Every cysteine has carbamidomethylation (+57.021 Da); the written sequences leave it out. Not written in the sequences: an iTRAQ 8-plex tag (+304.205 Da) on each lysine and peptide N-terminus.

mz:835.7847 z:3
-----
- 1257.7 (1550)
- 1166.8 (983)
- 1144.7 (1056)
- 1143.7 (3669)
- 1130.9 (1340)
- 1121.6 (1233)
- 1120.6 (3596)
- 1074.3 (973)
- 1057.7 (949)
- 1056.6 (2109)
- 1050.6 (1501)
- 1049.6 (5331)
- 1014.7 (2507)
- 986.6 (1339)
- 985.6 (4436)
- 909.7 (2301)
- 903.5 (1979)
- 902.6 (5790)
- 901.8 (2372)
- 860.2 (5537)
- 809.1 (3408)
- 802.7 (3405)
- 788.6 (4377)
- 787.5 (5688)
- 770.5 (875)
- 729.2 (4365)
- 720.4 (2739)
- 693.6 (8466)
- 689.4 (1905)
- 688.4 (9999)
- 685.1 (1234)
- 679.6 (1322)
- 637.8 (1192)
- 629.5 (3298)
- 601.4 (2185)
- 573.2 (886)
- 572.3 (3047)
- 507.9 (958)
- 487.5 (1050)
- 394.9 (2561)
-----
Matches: {"IRVDILENQAM[Oxidation]DVSNQLAR": 0.99}
Chemical formula: C98[13C]7H181N32[15N]O35S
Theoretical neutral mass: 2504.3324 Da
Share of listed intensity explained: 74%
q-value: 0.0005
Peak annotations: y4+ (487.5), y5+ (601.4), y6+ (688.4), y7+ (787.5), y8+ (902.6), y9+ (1049.6), y10+ (1120.6), b6+ (1014.7), b6++ (507.9), b7+ (1143.7), b7++ (572.3), b8+ (1257.7), b8++ (629.5), b9++ (693.6), b10++ (729.2), b12++ (860.2), b13++ (909.7), b16++ (1074.3), b17++ (1130.9), b4-H2O+ or y7-NH3+ (770.5), b11++ or y14++ (802.7), y6+ 13C (689.4), y8+ 13C (903.5), y9+ 13C (1050.6), y10+ 13C (1121.6), b7+ 13C (1144.7)

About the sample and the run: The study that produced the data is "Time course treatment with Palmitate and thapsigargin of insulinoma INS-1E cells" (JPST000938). The sample was taken from Rattus rattus. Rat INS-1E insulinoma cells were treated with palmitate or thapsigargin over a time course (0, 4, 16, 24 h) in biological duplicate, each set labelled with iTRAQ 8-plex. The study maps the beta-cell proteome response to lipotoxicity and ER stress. Sample details: material: INS-1E insulinoma cells; strain: INS-1E. The peptides come from proteins digested with trypsin. Instrument: LTQ Orbitrap Velos; fragmentation: CID. Fragment masses are of low resolution, good to about 0.5 m/z.